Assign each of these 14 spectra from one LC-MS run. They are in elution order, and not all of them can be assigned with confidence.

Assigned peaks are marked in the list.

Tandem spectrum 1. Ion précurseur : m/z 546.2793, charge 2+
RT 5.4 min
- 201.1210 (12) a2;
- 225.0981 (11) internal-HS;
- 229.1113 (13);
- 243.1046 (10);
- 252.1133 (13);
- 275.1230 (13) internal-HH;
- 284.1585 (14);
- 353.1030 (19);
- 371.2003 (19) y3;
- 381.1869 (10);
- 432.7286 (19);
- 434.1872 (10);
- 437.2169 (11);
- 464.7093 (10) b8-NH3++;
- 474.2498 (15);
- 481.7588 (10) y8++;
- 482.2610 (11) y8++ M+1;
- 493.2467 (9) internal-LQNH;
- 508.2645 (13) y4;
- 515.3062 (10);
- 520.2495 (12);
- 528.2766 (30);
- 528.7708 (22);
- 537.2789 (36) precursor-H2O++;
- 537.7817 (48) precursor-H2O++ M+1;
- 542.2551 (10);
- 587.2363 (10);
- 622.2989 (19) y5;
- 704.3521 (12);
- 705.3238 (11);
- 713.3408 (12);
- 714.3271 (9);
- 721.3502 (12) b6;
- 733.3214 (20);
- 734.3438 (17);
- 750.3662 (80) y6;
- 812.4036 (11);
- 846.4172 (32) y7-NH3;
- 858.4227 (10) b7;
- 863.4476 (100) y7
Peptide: EVLQNHHSK [near certain, 99%]
Mods: none
Explained intensity: 58%
Species: Homo sapiens

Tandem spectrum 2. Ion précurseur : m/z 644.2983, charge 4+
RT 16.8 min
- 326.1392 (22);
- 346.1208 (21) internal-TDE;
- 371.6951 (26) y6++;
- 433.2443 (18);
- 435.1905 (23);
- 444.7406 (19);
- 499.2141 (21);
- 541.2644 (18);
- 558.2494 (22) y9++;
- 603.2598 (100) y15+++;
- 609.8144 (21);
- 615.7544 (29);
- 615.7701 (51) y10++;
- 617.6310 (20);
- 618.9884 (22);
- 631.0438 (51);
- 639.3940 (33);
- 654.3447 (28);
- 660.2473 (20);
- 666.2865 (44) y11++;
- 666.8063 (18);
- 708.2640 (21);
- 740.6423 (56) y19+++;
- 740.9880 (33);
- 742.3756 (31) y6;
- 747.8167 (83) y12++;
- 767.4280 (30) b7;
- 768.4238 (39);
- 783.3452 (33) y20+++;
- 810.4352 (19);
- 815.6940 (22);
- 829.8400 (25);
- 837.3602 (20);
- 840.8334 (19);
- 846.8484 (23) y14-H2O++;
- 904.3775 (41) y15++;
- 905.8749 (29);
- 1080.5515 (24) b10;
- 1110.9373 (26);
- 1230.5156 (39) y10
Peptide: LLKPGEEPSEYTDEEDTKDHNK [very likely, 90%]
Mods: none
Explained intensity: 50%
Species: Homo sapiens

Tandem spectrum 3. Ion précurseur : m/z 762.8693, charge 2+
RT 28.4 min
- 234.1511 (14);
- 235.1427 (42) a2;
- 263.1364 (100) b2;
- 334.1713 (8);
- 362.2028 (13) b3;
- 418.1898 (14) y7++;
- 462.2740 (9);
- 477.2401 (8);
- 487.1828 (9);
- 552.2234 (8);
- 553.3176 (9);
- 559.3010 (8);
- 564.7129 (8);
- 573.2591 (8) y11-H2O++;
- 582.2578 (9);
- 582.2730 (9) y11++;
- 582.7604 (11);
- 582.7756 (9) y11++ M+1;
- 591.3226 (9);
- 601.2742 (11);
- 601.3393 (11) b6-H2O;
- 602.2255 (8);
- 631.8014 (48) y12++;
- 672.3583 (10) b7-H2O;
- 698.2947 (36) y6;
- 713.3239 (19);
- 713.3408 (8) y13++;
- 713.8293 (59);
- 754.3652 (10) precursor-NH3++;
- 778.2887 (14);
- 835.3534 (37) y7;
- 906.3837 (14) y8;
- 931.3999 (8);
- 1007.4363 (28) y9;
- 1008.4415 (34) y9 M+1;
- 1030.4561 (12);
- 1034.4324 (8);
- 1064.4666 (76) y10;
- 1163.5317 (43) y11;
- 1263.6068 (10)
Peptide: VYVVGTAHFSDDSK [near certain, 99%]
Mods: none
Explained intensity: 68%
Species: Homo sapiens

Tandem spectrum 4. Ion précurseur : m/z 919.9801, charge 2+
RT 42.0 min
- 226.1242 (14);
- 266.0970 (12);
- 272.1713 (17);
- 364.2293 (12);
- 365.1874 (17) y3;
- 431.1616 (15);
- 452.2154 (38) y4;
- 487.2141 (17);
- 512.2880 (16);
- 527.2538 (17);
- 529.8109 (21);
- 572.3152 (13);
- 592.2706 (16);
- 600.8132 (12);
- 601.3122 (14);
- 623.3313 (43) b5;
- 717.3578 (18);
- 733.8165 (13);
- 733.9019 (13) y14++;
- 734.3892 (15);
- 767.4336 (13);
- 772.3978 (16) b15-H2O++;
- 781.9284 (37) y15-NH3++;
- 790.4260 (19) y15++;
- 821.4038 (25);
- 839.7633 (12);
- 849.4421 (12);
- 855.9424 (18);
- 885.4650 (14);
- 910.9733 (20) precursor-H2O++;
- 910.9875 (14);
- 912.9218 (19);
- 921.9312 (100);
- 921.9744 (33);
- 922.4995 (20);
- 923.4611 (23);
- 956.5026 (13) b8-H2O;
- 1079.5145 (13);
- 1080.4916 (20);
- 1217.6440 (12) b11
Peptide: C(+57.02)VIHIHTLATAAVSSMK [very likely, 90%]
Mods: carbamidomethylation on C1
Explained intensity: 28%
Species: Homo sapiens

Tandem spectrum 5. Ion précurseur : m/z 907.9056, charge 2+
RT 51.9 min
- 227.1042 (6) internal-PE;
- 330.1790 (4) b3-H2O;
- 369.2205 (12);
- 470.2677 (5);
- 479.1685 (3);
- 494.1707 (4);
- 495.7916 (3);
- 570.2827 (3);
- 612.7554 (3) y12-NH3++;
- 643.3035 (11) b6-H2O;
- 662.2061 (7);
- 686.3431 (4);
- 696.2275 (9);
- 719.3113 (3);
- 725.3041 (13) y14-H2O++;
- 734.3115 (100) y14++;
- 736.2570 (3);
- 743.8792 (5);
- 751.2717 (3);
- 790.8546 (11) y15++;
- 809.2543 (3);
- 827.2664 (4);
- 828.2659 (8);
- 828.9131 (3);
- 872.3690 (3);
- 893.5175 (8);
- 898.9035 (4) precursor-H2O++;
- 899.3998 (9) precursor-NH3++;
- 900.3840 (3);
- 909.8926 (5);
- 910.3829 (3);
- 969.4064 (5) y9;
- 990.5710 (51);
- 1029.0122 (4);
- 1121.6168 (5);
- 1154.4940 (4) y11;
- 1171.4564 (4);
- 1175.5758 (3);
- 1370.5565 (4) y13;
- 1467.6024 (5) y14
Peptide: FSIPESGQGGTEMDGFR [very likely, 90%]
Mods: none
Explained intensity: 51%
Species: Homo sapiens

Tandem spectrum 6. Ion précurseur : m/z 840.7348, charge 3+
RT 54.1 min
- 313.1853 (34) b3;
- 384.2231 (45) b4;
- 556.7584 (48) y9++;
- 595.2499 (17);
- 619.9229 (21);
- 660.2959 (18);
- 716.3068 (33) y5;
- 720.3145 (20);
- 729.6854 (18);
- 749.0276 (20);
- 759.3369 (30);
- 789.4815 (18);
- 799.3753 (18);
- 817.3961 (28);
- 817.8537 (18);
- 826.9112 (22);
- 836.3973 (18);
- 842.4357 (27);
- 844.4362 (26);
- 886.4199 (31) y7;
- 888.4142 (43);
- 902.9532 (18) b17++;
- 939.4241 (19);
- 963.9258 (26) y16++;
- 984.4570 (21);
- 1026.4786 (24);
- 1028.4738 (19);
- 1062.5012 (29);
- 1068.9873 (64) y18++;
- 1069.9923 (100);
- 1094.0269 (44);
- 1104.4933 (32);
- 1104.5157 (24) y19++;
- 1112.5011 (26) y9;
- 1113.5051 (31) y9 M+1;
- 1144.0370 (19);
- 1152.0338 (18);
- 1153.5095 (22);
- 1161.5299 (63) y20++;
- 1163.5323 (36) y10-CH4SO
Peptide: VVNAPIFHVNSDDPEAVM(+15.99)YVC(+57.02)K [very likely, 90%]
Mods: oxidation on M18 and carbamidomethylation on C21
Explained intensity: 40%
Species: Homo sapiens

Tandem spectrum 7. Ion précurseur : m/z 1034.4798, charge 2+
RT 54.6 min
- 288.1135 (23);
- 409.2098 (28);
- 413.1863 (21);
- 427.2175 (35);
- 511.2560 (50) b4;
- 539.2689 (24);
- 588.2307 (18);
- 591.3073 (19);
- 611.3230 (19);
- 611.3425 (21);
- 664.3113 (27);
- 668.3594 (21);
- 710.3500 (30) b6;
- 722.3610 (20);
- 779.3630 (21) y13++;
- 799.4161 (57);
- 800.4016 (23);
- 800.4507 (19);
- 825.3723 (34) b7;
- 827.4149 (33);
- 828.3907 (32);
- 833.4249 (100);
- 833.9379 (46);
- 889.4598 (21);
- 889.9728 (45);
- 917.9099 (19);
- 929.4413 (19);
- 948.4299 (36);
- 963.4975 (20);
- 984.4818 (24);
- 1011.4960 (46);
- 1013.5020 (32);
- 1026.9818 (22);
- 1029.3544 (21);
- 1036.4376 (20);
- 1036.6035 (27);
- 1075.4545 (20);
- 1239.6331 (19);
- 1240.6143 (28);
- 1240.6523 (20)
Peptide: TFYVQADSPEEMHSWIK [toss-up, 60%]

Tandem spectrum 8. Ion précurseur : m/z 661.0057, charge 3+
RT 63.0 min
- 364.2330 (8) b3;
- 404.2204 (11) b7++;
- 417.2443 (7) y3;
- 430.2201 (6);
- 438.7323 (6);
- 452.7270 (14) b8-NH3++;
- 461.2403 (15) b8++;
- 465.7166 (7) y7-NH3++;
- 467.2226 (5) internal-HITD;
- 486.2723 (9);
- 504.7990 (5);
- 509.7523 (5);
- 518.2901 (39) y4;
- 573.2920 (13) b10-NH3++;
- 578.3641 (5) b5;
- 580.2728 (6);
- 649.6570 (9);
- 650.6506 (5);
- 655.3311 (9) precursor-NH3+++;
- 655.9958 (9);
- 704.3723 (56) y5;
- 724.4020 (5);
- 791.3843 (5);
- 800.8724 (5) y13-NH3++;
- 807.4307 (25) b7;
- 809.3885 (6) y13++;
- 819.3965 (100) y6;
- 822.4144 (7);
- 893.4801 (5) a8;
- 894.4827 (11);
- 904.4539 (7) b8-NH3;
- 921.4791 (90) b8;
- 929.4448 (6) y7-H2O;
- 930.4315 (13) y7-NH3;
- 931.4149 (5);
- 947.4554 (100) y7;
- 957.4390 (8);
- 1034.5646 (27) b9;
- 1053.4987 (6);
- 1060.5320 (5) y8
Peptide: LLHITDNNLQDWTEIR [near certain, 99%]
Mods: none
Explained intensity: 85%
Species: Homo sapiens

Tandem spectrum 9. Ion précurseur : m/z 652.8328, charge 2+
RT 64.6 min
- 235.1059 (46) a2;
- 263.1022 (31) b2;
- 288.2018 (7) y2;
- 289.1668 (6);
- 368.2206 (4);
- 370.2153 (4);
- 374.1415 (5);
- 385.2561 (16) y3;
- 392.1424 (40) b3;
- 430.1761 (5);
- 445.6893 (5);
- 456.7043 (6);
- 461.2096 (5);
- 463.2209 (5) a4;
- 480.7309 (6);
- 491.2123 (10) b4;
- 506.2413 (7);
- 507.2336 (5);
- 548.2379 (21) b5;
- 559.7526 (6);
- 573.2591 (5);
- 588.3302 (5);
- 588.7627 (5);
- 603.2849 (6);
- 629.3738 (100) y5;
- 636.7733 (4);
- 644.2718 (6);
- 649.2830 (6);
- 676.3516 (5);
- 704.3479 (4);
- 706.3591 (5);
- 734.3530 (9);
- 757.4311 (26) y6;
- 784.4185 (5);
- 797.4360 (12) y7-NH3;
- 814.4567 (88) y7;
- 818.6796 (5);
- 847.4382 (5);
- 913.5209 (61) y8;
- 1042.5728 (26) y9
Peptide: DFEVGQPFPLR [near certain, 99%]
Mods: none
Explained intensity: 77%
Species: Homo sapiens

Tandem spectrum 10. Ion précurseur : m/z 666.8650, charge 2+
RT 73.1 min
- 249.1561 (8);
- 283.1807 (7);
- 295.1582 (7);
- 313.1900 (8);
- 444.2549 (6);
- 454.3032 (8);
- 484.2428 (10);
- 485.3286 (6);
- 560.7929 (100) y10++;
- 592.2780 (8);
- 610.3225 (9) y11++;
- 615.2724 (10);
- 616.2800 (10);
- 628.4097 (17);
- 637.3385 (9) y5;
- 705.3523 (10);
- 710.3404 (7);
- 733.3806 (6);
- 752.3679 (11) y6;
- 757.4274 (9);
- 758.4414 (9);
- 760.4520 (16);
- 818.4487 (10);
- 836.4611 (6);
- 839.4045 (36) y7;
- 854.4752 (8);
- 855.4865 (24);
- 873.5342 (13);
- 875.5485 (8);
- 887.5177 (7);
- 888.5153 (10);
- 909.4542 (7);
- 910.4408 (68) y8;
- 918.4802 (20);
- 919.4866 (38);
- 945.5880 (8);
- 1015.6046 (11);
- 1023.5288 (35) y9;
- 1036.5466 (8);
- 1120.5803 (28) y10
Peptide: LVPLASDMIFAR [near certain, 99%]
Mods: none
Explained intensity: 46%
Species: Homo sapiens

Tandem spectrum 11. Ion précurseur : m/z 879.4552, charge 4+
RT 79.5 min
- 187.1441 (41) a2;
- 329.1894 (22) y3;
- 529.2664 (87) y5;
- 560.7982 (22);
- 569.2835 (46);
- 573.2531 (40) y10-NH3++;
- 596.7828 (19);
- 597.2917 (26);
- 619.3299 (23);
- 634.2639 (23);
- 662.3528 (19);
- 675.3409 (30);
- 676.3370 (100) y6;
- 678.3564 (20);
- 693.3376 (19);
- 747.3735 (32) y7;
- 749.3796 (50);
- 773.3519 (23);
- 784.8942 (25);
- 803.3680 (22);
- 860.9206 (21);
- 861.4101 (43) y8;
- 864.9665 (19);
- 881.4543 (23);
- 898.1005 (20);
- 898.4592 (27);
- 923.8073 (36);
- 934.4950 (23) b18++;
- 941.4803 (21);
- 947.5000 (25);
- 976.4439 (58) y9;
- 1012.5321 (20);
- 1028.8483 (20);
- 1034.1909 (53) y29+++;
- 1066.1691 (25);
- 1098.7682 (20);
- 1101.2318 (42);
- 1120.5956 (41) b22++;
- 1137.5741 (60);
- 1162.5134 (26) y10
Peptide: TLSLPVVVIVHGSQDHNATATVLWDNAFAEPGR [very likely, 90%]
Mods: none
Explained intensity: 43%
Species: Homo sapiens

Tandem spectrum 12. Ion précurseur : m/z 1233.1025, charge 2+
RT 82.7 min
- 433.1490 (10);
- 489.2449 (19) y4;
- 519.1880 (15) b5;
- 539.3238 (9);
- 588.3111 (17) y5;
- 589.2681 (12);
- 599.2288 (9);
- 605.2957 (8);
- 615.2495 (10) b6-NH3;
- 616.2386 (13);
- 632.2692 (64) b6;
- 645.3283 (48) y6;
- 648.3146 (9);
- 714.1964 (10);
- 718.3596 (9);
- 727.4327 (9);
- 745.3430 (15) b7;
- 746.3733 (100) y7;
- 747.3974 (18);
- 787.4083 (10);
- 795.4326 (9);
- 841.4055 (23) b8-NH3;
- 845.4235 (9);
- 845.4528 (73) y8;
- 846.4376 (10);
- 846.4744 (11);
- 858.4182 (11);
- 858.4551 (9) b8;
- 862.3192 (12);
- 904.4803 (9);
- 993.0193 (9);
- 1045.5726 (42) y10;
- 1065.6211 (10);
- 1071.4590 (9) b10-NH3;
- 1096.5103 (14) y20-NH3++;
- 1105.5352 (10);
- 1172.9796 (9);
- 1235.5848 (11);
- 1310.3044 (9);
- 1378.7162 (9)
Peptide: NAADM(+15.99)ILLDDNFASIVTGVEQGR [very likely, 90%]
Mods: oxidation on M5
Explained intensity: 64%
Species: Homo sapiens

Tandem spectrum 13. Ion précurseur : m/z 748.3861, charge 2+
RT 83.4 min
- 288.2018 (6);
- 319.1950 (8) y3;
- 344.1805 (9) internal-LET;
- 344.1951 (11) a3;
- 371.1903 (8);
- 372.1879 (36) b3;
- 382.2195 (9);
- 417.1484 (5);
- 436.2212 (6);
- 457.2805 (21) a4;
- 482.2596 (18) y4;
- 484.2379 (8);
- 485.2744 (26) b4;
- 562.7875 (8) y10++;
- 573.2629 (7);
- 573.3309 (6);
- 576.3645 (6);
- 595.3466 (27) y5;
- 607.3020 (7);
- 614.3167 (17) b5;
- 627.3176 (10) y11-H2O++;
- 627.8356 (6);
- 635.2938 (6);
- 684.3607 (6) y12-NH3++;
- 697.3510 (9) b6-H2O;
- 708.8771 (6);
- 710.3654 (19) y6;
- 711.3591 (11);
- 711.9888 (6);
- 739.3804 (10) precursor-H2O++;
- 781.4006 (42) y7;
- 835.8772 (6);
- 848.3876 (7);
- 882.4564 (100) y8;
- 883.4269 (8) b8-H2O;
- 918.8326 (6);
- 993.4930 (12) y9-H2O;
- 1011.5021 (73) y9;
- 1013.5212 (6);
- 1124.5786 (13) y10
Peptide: (-17.03)-QLFLETADLYATK [near certain, 99%]
Mods: cyclisation to pyroglutamate on the N-terminus
Explained intensity: 79%
Species: Homo sapiens

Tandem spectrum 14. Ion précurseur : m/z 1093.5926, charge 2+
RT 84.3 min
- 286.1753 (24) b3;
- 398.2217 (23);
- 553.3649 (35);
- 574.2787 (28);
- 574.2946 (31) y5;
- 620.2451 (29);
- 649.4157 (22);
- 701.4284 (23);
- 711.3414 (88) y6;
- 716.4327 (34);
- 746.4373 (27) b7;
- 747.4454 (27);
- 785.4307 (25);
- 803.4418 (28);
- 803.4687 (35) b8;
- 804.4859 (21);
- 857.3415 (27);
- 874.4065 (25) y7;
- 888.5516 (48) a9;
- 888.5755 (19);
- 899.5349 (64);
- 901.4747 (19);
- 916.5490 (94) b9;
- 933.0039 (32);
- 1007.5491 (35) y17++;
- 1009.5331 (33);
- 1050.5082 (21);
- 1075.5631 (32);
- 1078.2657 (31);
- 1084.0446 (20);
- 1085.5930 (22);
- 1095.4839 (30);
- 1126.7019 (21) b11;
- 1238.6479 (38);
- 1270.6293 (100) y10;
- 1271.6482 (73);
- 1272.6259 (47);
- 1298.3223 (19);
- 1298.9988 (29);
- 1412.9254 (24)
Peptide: TALLSLFGIPLWYHSQSPR [near certain, 99%]
Mods: none
Explained intensity: 38%
Species: Homo sapiens

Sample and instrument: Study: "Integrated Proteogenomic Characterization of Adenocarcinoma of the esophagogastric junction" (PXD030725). Organism: Homo sapiens. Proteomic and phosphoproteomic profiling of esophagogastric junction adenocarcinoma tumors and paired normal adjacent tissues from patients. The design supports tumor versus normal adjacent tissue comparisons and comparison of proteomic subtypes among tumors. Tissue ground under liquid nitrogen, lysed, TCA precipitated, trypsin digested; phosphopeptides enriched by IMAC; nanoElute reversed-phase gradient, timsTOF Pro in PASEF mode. Recorded for this sample: material: esophagogastric junction tissue. The protease here was trypsin.